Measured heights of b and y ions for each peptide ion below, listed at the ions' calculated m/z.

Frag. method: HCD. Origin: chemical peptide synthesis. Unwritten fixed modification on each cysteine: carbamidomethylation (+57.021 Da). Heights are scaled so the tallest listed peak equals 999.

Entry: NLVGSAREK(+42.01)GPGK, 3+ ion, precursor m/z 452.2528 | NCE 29
(147.113,50) y1
(204.134,20) y2
(228.134,120) b2
(301.187,50) y3
(327.203,50) b3
(358.208,50) y4
(442.751,30) y8^2
(486.267,60) y9^2
(514.778,749) y10^2
(528.314,30) y5
(564.312,999) y11^2
(620.854,50) y12^2
(827.437,50) b8
(1028.548,20) y10

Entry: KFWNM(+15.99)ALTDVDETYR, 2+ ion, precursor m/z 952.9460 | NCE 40
(175.119,589) y1
(276.171,170) b2
(338.182,160) y2
(439.230,340) y3
(462.250,230) b3
(568.273,999) y4
(683.299,200) y5
(782.368,909) y6
(794.365,30) b6
(897.395,320) y7
(998.443,619) y8
(1111.527,410) y9
(1182.564,410) y10

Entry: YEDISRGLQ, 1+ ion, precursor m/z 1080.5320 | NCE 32
(147.076,50) y1
(408.140,290) b3
(473.283,60) y4
(673.399,999) y6
(764.357,280) b6
(788.426,270) y7
(821.379,80) b7
(934.463,240) b8

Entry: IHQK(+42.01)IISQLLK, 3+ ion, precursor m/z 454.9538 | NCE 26
(147.113,70) y1
(251.150,100) b2
(260.197,80) y2
(275.161,280) b4^2
(294.689,20) y5^2
(331.703,100) b5^2
(351.231,50) y6^2
(373.281,90) y3
(379.209,90) b3
(388.245,20) b6^2
(431.761,20) b7^2
(501.340,70) y4
(549.314,899) b4
(588.372,999) y5
(625.385,30) y10^2
(662.398,509) b5
(701.456,769) y6
(775.482,40) b6
(814.540,60) y7
(990.573,20) b8

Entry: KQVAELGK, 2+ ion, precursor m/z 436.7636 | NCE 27
(147.113,491) y1
(204.134,327) y2
(257.161,109) b2
(317.218,382) y3
(363.711,91) b7^2
(372.716,91) y7^2
(517.298,400) y5
(556.309,218) b5
(616.366,945) y6
(669.393,127) b6
(726.414,200) b7
(744.425,999) y7

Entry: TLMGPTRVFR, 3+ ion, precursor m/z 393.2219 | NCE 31
(175.119,120) y1
(215.139,70) b2
(322.187,20) y2
(388.232,50) y6^2
(416.743,290) y7^2
(421.256,30) y3
(482.263,999) y8^2
(538.805,120) y9^2

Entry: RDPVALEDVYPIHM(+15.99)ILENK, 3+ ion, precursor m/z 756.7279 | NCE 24
(261.156,428) y2
(272.135,285) b2
(448.727,285) b8^2
(450.734,143) y7^2
(498.261,285) b9^2
(555.802,999) y9^2
(637.334,285) y10^2
(686.868,285) y11^2
(753.391,143) b13^2
(883.451,143) b15^2
(896.447,856) b8
(900.461,143) y7
(939.993,143) b16^2
(995.516,714) b9
(1004.514,428) b17^2
(1110.598,714) y9
(1158.579,428) b10

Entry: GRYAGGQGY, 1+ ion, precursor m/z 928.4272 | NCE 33
(182.081,276) y1
(214.130,999) b2
(367.161,603) y3
(377.193,637) b3
(448.230,637) b4
(481.204,517) y5
(552.241,827) y6
(562.273,568) b6
(690.332,396) b7
(715.305,603) y7
(747.353,534) b8

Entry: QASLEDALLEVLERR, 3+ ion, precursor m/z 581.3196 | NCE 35
(166.114,140) y2^2
(175.119,140) y1
(200.103,100) b2
(287.135,20) b3
(331.220,120) y2
(336.711,80) y5^2
(401.233,30) y6^2
(457.775,80) y7^2
(460.263,10) y3
(514.317,80) y8^2
(549.835,529) y9^2
(573.347,30) y4
(607.349,699) y10^2
(671.870,999) y11^2
(728.412,220) y12^2
(771.928,719) y13^2
(784.420,70) b14^2
(801.458,20) y6
(807.446,150) y14^2
(914.542,10) y7

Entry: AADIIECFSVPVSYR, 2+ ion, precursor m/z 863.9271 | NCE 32
(143.081,70) b2
(175.119,80) y1
(258.108,719) b3
(338.182,40) y2
(371.193,430) b4
(425.214,110) y3
(484.277,80) b5
(524.283,20) y4
(621.336,999) y5
(720.404,170) y6
(773.350,20) b7
(807.436,360) y7
(920.418,10) b8
(954.504,300) y8
(1114.535,509) y9
(1243.578,759) y10
(1356.662,380) y11
(1469.746,20) y12

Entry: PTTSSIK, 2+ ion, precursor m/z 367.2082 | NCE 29
(147.113,400) y1
(199.108,220) b2
(260.197,150) y2
(347.229,140) y3
(434.261,190) y4
(535.309,589) y5
(636.356,999) y6

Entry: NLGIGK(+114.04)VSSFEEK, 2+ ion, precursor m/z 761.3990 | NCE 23
(147.113,80) y1
(228.134,370) b2
(276.155,110) y2
(285.156,470) b3
(398.240,270) b4
(405.198,60) y3
(455.261,50) b5
(552.266,50) y4
(562.783,70) y9^2
(619.325,130) y10^2
(639.298,120) y5
(647.836,939) y11^2
(688.346,10) b12^2
(697.399,180) b6
(704.378,490) y12^2
(726.330,390) y6
(796.468,220) b7
(825.399,320) y7
(883.500,70) b8
(970.532,40) b9
(1067.537,120) y8
(1117.600,30) b10
(1124.558,999) y9
(1237.642,130) y10
(1246.643,80) b11
(1294.664,390) y11
(1375.685,60) b12

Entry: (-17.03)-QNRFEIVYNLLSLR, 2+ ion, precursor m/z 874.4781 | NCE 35
(175.119,999) y1
(226.082,100) b2
(288.203,150) y2
(375.235,300) y3
(382.183,490) b3
(435.727,120) b7^2
(488.319,200) y4
(517.259,120) b8^2
(529.252,70) b4
(574.280,70) b9^2
(601.403,140) y5
(630.822,200) b10^2
(658.294,490) b5
(687.364,30) b11^2
(715.446,300) y6
(730.880,30) b12^2
(761.941,140) y12^2
(771.378,330) b6
(870.447,809) b7
(878.509,989) y7
(977.578,869) y8
(1033.510,230) b8
(1090.662,719) y9
(1147.553,589) b9
(1219.704,340) y10
(1260.637,320) b10
(1366.773,390) y11
(1373.721,220) b11
(1460.753,180) b12
(1573.837,170) b13

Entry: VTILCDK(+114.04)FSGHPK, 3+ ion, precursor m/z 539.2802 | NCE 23
(201.123,210) b2
(244.166,40) y2
(314.207,20) b3
(427.292,10) b4
(438.246,20) y4
(457.746,30) y7^2
(525.278,60) y5
(595.275,170) y9^2
(651.817,400) y10^2
(672.346,60) y6
(686.838,10) b11^2
(702.349,20) b6
(708.359,999) y11^2
(758.882,539) y12^2
(914.484,10) y7
(1029.511,10) y8
(1189.542,10) y9